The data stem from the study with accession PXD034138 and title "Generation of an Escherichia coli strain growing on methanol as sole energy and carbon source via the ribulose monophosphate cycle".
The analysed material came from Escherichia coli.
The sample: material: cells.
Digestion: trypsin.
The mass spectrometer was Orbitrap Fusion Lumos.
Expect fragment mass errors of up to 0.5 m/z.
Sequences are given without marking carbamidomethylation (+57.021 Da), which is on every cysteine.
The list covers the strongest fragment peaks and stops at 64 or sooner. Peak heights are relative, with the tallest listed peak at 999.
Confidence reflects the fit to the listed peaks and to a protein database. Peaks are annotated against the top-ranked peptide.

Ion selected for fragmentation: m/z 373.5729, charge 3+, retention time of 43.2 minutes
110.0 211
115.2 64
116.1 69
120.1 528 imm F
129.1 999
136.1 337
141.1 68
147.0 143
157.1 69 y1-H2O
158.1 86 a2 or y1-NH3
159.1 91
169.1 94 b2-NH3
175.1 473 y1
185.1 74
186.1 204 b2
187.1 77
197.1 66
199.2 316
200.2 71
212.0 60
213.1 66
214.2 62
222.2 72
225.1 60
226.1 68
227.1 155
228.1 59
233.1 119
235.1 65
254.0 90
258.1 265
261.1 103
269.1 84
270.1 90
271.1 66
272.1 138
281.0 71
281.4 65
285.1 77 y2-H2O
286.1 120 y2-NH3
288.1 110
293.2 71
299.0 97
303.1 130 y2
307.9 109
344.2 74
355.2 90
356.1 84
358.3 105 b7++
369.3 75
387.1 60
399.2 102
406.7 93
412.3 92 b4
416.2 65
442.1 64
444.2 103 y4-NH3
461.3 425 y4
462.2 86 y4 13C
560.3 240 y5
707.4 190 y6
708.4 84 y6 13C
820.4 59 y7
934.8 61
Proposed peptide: GKILFVGTKR
Conf.: 99%
Modifications: none | Formula: C52H91N15O12 | Theoretical neutral mass: 1117.6972 Da | Precursor mass error: -0.3 ppm | Explained intensity: 37% | Bonds covered: 8 of 9 | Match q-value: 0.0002 | Protein match: Small ribosomal subunit protein uS2 (rpsB, P0A7V2) | Protein positions: 65-74 | Taxon: Escherichia coli | Order not shown by the fragments: G1-K2